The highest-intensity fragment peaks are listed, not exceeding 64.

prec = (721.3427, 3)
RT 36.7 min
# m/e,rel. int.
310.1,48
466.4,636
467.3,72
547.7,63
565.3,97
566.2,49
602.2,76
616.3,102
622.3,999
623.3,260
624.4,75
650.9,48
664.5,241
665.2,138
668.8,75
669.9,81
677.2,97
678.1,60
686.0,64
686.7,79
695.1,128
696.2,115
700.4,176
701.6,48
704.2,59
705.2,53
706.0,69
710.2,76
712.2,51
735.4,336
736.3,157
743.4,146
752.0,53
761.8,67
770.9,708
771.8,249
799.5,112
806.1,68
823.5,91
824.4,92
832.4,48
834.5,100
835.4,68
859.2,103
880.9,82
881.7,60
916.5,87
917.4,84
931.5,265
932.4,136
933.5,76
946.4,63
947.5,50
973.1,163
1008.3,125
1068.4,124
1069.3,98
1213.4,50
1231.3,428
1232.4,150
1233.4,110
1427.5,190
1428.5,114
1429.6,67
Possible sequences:
1) SGN(+0.98)SVAC(+57.02)FEDYPVLGYAIAK [0.90]
Elemental formula: C97H144N22O32S
Monoisotopic mass: 2161.0038 Da
Mass error: +1.2 ppm
Matched intensity: 73%
Bond coverage: 14 of 19
Species: Eubacterium limosum
Order not shown by the fragments: S1-V5, E9-D10
Peaks accounted for: [(466.4, "y9++"), (547.7, "y10++"), (565.3, "y5+"), (616.3, "b11++"), (622.3, "y6+"), (623.3, "y6+ 13C"), (664.5, "b12++"), (669.9, "y12++"), (677.2, "b7+"), (735.4, "y7+"), (736.3, "y7+ 13C"), (743.4, "y13++"), (761.8, "b14-H2O++"), (770.9, "b14++"), (799.5, "b15++"), (823.5, "y14++"), (824.4, "b8+"), (834.5, "y8+"), (835.4, "y8+ 13C"), (859.2, "y15++"), (880.9, "b16++"), (916.5, "b17++"), (931.5, "y9+"), (932.4, "y9+ 13C"), (973.1, "b18++"), (1008.3, "b19++"), (1068.4, "b10+"), (1069.3, "b10+ 13C"), (1213.4, "b11-H2O+"), (1231.3, "b11+"), (1232.4, "b11+ 13C"), (1427.5, "b13+"), (1428.5, "b13+ 13C")]

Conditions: organism=Eubacterium limosum. Sample details: strain: ATCC 8486; genome: CP019962.1; material: cells; treatment: gamma-butyrobetaine as growth substrate; dose: 50 mM; medium: defined anaerobic low salt medium. The protease here was trypsin. Spectra were acquired on Orbitrap Fusion. The fragment scans are low resolution (about ±0.5 m/z).